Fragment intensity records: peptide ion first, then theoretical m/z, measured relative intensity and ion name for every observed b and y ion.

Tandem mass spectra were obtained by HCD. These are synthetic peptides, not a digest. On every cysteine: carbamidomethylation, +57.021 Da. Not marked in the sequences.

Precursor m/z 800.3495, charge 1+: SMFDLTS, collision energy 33
207.098 (190) y(2); 219.080 (1000) b(2)
320.182 (40) y(3); 366.148 (180) b(3)
481.175 (670) b(4); 594.259 (120) b(5)
695.307 (90) b(6)

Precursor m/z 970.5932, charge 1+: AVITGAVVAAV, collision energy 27
171.113 (40) b(2); 189.123 (10) y(2)
260.160 (20) y(3); 284.197 (50) b(3)
359.229 (20) y(4); 385.245 (90) b(4)
442.266 (200) b(5); 458.297 (20) y(5)
513.303 (900) b(6); 612.372 (1000) b(7)
687.404 (20) y(8); 711.440 (440) b(8)
782.477 (330) b(9); 853.514 (120) b(10)

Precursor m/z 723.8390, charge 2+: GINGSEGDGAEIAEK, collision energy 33
147.113 (210) y(1); 171.113 (370) b(2)
276.155 (140) y(2); 285.156 (160) b(3)
342.177 (100) b(4); 347.193 (580) y(3)
429.209 (30) b(5); 460.277 (320) y(4)
553.254 (20) y(11)^2+; 558.252 (30) b(6)
581.765 (30) y(12)^2+; 589.319 (170) y(5)
638.786 (50) y(13)^2+; 660.356 (110) y(6)
695.328 (20) y(14)^2+; 717.378 (530) y(7)
832.405 (280) y(8); 889.426 (1000) y(9)
987.401 (20) b(11); 1018.469 (530) y(10)
1105.501 (300) y(11); 1162.522 (420) y(12)
1276.565 (210) y(13)

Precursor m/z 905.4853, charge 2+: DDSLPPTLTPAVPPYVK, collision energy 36
147.113 (90) y(1); 231.061 (180) b(2)
246.181 (90) y(2); 318.093 (140) b(3)
409.245 (160) y(3); 486.282 (20) y(9)^2+
506.297 (130) y(4); 603.350 (1000) y(5)
690.400 (190) y(13)^2+; 702.419 (40) y(6)
839.415 (20) b(8); 870.508 (230) y(8)
971.556 (70) y(9); 1084.640 (20) y(10)
1185.688 (40) y(11); 1282.741 (30) y(12)
1379.793 (50) y(13)

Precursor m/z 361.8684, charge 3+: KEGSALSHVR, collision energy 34
175.119 (728) y(1); 206.127 (273) y(3)^2+
249.643 (193) y(4)^2+; 258.145 (34) b(2)
274.187 (375) y(2); 306.185 (102) y(5)^2+
341.703 (57) y(6)^2+; 385.219 (45) y(7)^2+
402.198 (23) b(4); 411.246 (409) y(3)
413.730 (68) y(8)^2+; 473.235 (136) b(5)
478.251 (23) y(9)^2+; 498.278 (1000) y(4)
586.320 (23) b(6); 611.362 (307) y(5)
682.399 (125) y(6); 769.432 (68) y(7)
826.453 (45) y(8)